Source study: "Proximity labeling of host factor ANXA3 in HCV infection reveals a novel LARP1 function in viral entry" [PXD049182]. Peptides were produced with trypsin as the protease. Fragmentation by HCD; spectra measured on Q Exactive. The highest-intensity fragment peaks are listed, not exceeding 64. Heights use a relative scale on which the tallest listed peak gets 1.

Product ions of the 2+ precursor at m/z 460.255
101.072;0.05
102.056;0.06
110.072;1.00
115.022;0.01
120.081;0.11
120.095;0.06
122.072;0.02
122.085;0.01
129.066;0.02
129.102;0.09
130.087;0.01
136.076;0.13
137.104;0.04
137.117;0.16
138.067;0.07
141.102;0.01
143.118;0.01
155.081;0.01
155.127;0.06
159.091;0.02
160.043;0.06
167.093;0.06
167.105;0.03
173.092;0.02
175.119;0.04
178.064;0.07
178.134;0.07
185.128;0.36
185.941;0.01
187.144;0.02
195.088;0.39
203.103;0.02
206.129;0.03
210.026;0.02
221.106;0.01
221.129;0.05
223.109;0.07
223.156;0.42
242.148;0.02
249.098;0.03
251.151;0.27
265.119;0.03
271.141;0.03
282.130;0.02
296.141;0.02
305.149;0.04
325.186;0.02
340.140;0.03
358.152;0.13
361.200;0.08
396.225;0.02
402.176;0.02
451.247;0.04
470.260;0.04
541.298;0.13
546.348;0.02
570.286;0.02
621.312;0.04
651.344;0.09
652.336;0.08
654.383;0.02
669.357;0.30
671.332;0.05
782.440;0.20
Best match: HLQAAVDR(+10.01)
Match confidence: very strong, 99%
Next best: n/a
Modified residues: a heavy SILAC label on R8
Elemental formula: C32[13C]6H64N10[15N]4O12
Theoretical neutral mass: 918.4911 Da
Bonds covered: 5 of 7
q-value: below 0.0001
Measured neutral mass: 918.495 Da
Peak labels:
185.128,y1
470.260,y4
541.298,y5
669.357,y6
782.440,y7
251.151,b2
651.344,y6-18
652.336,y6-17
361.200,b3-18
223.156,a2
451.247,prec-18^2
242.148,LQ internal
271.141,QAA internal
101.072,Q immonium
110.072,H immonium